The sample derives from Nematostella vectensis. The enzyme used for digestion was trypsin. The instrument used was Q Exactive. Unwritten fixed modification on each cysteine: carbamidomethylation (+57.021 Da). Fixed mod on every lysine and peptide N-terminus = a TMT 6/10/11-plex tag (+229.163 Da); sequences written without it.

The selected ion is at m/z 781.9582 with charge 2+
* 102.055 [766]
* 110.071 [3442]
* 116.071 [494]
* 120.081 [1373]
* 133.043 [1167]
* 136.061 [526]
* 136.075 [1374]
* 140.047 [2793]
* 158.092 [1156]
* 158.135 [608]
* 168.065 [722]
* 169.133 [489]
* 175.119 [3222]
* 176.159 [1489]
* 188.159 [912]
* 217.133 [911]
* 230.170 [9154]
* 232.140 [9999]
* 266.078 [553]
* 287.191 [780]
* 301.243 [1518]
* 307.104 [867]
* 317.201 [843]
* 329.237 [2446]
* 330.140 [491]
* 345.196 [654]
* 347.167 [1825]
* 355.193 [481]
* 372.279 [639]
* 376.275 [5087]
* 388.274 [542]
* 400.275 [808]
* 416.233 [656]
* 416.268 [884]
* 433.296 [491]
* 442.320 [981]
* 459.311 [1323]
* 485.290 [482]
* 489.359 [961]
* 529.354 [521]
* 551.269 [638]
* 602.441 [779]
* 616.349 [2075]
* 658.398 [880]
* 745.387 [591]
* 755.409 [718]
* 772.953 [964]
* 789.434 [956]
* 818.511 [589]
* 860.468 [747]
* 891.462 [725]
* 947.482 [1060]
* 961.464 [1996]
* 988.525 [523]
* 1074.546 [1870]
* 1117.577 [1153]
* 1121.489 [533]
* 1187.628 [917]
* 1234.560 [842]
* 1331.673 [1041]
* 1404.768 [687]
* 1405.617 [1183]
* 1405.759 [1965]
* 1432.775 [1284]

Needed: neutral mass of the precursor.
Taking the proton mass 1.00728 off the m/z and then multiplying by 2 gives 1561.902 Da.

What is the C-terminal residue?
Residue: lysine (K).

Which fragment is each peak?
376.275	y1
489.359	y2
602.441	y3
818.511	y5
287.191	b1
400.275	b2
616.349	b4
745.387	b5
961.464	b7
1074.546	b8
1187.628	b9
372.279	a2
772.953	p-H2O++
102.055	Imm-E
230.170	tag ion

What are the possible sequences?
#1 GLTDESEIIK (confidence 99%)

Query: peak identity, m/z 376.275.
It is y1 at m/z 376.275: the last residue (K), charge 1+.